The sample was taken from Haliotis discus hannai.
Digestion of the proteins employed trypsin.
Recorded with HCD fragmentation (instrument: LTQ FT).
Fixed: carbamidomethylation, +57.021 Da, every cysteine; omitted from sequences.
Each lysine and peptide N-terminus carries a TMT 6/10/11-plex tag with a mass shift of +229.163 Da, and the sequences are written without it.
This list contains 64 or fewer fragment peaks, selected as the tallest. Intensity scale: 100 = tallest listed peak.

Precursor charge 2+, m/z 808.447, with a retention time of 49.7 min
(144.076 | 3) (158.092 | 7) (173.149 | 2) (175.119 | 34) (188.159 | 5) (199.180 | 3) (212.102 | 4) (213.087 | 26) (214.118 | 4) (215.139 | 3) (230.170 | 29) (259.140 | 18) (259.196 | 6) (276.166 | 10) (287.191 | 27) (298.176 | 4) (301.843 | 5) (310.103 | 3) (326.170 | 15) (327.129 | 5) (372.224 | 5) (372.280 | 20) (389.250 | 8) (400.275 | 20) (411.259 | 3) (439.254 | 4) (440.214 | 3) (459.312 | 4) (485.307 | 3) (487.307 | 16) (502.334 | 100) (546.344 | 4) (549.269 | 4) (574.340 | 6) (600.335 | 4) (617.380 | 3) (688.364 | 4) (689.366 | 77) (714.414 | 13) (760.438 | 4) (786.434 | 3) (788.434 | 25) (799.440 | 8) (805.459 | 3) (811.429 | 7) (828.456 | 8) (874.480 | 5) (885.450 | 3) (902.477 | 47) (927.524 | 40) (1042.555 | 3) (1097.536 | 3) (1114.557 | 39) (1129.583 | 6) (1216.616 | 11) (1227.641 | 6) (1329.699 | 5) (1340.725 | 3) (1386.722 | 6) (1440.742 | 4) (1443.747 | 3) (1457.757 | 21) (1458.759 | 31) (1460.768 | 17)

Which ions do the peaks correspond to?
175.119 [y1 +R], 276.166 [y2 +T], 389.250 [y3 +I], 502.334 [y4 +I], 714.414 [y6 +PD], 828.456 [y7 +N], 927.524 [y8 +V], 1042.555 [y9 +D], 1129.583 [y10 +S], 1216.616 [y11 +S], 1329.699 [y12 +L], 287.191 [b1 +G], 400.275 [b2 +L], 487.307 [b3 +S], 574.340 [b4 +S], 689.366 [b5 +D], 788.434 [b6 +V], 902.477 [b7 +N], 1114.557 [b9 +PD], 1227.641 [b10 +I], 1340.725 [b11 +I], 158.092 [y1-NH3], 259.140 [y2-NH3], 372.224 [y3-NH3], 485.307 [y4-NH3], 600.335 [y5-NH3], 811.429 [y7-NH3], 885.450 [b7-NH3], 1097.536 [b9-NH3], 259.196 [a1], 372.280 [a2], 459.312 [a3], 546.344 [a4], 760.438 [a6], 874.480 [a7], 799.440 [precursor-H2O(2+)], 212.102 [int(NP)], 213.087 [int(PD)], 214.118 [int(VN)], 215.139 [int(IT)], 326.170 [int(PDI)], 327.129 [int(NPD)], 439.254 [int(PDII)], 440.214 [int(NPDI)], 230.170 [cleaved tag]

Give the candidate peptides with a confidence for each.
GLSSDVNPDIITR (0.99)

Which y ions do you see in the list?
y1, y2, y3, y4, y6, y7, y8, y9, y10, y11 and y12.

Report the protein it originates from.
Hemocyanin type 1 (A0A7R6RYX0), residues 1102 to 1114.